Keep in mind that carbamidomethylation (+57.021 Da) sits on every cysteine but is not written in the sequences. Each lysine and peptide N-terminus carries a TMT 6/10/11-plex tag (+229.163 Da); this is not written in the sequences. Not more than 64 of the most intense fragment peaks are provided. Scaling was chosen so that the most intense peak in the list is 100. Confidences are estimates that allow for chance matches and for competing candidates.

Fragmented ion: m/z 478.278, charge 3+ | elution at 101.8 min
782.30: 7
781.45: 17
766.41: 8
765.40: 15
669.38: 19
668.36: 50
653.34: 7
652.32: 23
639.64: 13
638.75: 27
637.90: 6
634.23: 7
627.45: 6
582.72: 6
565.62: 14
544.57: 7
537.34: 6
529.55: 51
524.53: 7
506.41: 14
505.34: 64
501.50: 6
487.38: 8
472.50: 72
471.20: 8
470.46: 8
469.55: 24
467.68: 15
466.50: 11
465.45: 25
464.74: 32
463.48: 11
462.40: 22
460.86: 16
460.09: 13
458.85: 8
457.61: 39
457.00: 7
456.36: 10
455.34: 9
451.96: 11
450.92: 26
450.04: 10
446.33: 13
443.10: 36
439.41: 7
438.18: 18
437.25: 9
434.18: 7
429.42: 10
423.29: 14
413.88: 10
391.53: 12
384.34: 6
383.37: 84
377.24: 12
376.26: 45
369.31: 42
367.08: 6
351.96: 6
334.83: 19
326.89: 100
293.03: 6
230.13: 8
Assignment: AHVDIYEK [99%]
Elemental formula: C60[13C]8H107N13[15N]2O18; Share of listed intensity explained: 55%; Precursor neutral mass: 1431.812 Da; Order not shown by the fragments: A1-H2
Ion assignments:
y1 376.26
y2 505.34
y3 668.36
y3 2+ 334.83
y4 781.45
y4 2+ 391.53
b2 438.18
b3 537.34
b4 652.32
b4 2+ 326.89
b5 765.40
b5 2+ 383.37
b6 2+ 464.74
b7 2+ 529.55
y2-H2O 487.38
precursor-H2O 3+ 472.50
y1 isotope 377.24
y2 isotope 506.41
b4 isotope 653.34
y3 isotope 669.38
b5 isotope 766.41
y4 isotope 782.30

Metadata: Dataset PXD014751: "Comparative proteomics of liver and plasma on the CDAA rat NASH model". The sample under study is from Rattus norvegicus. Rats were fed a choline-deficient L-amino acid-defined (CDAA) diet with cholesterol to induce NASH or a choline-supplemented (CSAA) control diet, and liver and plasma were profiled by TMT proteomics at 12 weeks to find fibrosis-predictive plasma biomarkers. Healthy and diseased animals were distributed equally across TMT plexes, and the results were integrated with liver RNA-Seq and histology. Sample conditions: strain: Han Wistar (RjHan:WI); time: 12 weeks on diet; diet: CDAA and CSAA animals mixed in one TMT plex. The digestion used trypsin. Instrument: Orbitrap Fusion Lumos, CID. Fragment masses are of low resolution, good to about 0.5 m/z.